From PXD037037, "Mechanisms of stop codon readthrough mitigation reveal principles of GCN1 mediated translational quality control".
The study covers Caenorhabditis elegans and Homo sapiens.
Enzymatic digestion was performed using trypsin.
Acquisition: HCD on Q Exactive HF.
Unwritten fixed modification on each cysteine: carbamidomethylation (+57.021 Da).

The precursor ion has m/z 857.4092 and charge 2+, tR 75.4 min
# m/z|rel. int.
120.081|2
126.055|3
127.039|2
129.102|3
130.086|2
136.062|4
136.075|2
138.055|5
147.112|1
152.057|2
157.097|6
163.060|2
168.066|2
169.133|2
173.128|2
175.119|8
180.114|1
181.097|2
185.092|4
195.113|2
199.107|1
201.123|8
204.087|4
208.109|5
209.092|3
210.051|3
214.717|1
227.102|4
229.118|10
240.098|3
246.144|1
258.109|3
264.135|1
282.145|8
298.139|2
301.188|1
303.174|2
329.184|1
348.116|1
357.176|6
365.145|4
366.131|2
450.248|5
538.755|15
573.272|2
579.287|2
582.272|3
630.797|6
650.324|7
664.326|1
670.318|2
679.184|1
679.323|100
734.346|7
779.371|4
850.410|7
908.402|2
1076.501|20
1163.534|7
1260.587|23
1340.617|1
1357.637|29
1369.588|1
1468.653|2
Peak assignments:
ion	m/z
imm F	120.081
internal-PS-28	157.097
y1	175.119
internal-PS	185.092
internal-PP	195.113
internal-PE-28	199.107
a2	201.123
internal-PE-18	209.092
internal-PE	227.102
b2	229.118
internal-EQ-18	240.098
internal-EQ	258.109
internal-PPS-18	264.135
internal-PPS	282.145
internal-PEA	298.139
y2	303.174
a3	329.184
b3	357.176
y3	450.248
y9^2+	538.755
y10-18^2+	573.272
y4	579.287
y10^2+	582.272
y11^2+	630.797
y5	650.324
y12-18^2+	670.318
y12^2+	679.323
y13-18^2+	734.346
y6	779.371
y7	850.410
y9	1076.501
y10	1163.534
y11	1260.587
y12-17	1340.617
y12	1357.637
y13-17	1468.653
Proposed sequence: VEQPPSPEAEAEFQR, 99%
PTMs: none; Molecular formula: C74H112N20O27; Calculated mass: 1712.8006 Da; Intensity explained: 83%; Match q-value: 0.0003; Protein's organism: Caenorhabditis elegans; Residues whose order the peaks leave open: V1-E2, P7-E8